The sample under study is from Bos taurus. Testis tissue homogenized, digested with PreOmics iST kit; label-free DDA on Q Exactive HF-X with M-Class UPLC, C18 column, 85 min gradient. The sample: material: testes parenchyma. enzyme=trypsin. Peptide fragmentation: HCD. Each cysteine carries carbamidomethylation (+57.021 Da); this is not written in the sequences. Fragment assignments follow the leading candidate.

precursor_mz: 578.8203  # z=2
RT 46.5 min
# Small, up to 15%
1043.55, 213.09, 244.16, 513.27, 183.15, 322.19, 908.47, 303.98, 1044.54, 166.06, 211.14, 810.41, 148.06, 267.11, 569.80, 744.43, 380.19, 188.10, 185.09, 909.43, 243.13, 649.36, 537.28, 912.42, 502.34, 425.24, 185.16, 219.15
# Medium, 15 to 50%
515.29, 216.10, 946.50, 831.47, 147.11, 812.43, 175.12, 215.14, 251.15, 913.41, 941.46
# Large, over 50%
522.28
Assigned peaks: 175.12 is y_1 +R; 502.34 is y_4 +TLL; 744.43 is y_6 +NQ; 831.47 is y_7 +S; 946.50 is y_8 +D; 1043.55 is y_9 +P; 522.28 is y_9++; 211.14 is b_2 +LP; 513.27 is y_9-H2O++; 183.15 is a_2
Possible sequences:
* LPDSNQTLLR, 99%
Monoisotopic mass: 1155.6248 Da | Bond coverage: 6 of 9 | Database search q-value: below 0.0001 | Protein's organism: Bos taurus